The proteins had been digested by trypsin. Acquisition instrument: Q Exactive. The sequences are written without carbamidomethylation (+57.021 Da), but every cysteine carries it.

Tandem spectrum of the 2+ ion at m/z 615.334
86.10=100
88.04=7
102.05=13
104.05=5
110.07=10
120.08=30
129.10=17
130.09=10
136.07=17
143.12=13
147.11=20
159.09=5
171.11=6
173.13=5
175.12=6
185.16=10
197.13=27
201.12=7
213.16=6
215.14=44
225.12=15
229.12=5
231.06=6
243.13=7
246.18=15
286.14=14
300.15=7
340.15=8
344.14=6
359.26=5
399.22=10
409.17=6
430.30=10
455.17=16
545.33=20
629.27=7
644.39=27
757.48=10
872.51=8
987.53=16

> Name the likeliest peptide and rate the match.
ELDDLVDAIVK (confidence 99%)

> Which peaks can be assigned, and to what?
147.11 = y1 +K; 246.18 = y2 +V; 359.26 = y3 +I; 430.30 = y4 +A; 545.33 = y5 +D; 644.39 = y6 +V; 757.48 = y7 +L; 872.51 = y8 +D; 987.53 = y9 +D; 243.13 = b2 +EL; 129.10 = y1-H2O; 130.09 = y1-NH3; 225.12 = b2-H2O; 340.15 = b3-H2O; 455.17 = b4-H2O; 102.05 = a1; 215.14 = a2; 185.16 = int LV-CO; 201.12 = int LD-CO; 213.16 = int LV; 229.12 = int LD; 231.06 = int DD; 286.14 = int VDA; 300.15 = int DAI; 344.14 = int LDD; 399.22 = int LVDA; 86.10 = Imm-L/I; 88.04 = Imm-D

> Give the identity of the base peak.
The peak at m/z 86.10 belongs to Imm-L/I, i.e. the immonium ion of leucine or isoleucine.

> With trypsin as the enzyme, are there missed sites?
Missed sites: 0.

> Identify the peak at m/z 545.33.
The peak at m/z 545.33 is assigned to y5, which represents the last 5 residues (DAIVK), charge 1+.